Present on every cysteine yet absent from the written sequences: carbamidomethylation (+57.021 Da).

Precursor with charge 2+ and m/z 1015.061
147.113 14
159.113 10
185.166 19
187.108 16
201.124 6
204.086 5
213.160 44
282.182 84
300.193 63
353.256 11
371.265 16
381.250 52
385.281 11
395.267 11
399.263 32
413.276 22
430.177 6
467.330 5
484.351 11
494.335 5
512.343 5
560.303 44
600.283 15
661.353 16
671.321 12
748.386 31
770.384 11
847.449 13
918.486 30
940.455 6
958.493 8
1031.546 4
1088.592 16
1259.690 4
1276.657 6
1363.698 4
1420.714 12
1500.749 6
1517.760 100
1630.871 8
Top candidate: VLSVLPGSGMGIAVSTPSTQK
ID confidence: 99%
Modifications: none | Calculated monoisotopic mass: 2028.0925 Da | Matched intensity: 87% | Bonds covered: 14 of 20 | Source protein: GRAM domain-containing protein 4 (GRAMD4, Q6IC98) | Protein positions: 524-544 | Organism: Homo sapiens | Measured neutral mass: 2028.107 Da | Order not shown by the fragments: V1-L2, G9-M10, G11-I12, P17-Q20
Fragment annotation:
* 147.113 = y1
* 159.113 = internal SV-CO
* 185.166 = a2
* 187.108 = internal SV
* 201.124 = internal LS
* 213.160 = b2
* 282.182 = b3-H2O
* 300.193 = b3
* 371.265 = a4
* 381.250 = b4-H2O
* 399.263 = b4
* 413.276 = internal LSVL
* 430.177 = internal PGSGM
* 484.351 = a5
* 494.335 = b5-H2O
* 512.343 = b5
* 560.303 = y5
* 661.353 = y6
* 748.386 = y7
* 847.449 = y8
* 918.486 = y9
* 1088.592 = y11
* 1276.657 = y13
* 1363.698 = y14
* 1420.714 = y15
* 1500.749 = y16-NH3
* 1517.760 = y16
* 1630.871 = y17

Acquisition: The sample was sourced from Homo sapiens. enzyme=trypsin. Peptide fragmentation: HCD.